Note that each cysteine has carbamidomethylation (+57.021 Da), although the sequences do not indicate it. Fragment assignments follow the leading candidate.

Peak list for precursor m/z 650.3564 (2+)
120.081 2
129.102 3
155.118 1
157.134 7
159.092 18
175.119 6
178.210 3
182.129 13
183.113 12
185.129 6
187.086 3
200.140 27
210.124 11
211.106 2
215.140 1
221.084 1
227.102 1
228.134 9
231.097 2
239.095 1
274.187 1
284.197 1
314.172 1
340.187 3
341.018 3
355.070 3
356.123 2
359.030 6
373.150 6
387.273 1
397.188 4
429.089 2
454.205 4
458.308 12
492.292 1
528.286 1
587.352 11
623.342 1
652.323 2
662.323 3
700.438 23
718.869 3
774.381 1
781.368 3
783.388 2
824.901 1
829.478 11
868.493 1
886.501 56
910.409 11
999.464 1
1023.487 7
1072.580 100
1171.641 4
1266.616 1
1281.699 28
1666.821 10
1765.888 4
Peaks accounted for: 175.119 y1; 274.187 y2; 387.273 y3; 458.308 y4; 587.352 y5; 700.438 y6; 829.478 y7; 886.501 y8; 1072.580 y9; 1171.641 y10; 228.134 b2; 868.493 y8-H2O; 528.286 y9-NH3²⁺; 210.124 b2-H2O; 211.106 b2-NH3; 397.188 b3-NH3; 454.205 b4-NH3; 200.140 a2; 157.134 internal AL-CO; 185.129 internal AL; 284.197 internal ALV; 314.172 internal LEA; 373.150 internal WGE; 159.092 imm W
Peptide call: QVWGELEALVR
Match probability: 99%
Mass error: -0.0 ppm
Matched intensity: 70%
Bond coverage: 10 of 10
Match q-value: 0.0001
Stretches of unproven order: none

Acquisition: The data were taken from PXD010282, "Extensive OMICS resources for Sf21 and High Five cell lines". Organisms in this study: Spodoptera frugiperda and Trichoplusia ni. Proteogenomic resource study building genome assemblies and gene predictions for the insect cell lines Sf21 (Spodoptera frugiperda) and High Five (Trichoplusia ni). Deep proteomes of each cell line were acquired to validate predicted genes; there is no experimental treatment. The sample: strain: High Five; material: cells; extract: tryptic peptides, high pH reversed-phase prefractionated; method: MaxQuant Andromeda peak list, HCD FTMS. Proteins were digested with trypsin. The software merged each recognised isotope cluster into one peak at charge 1.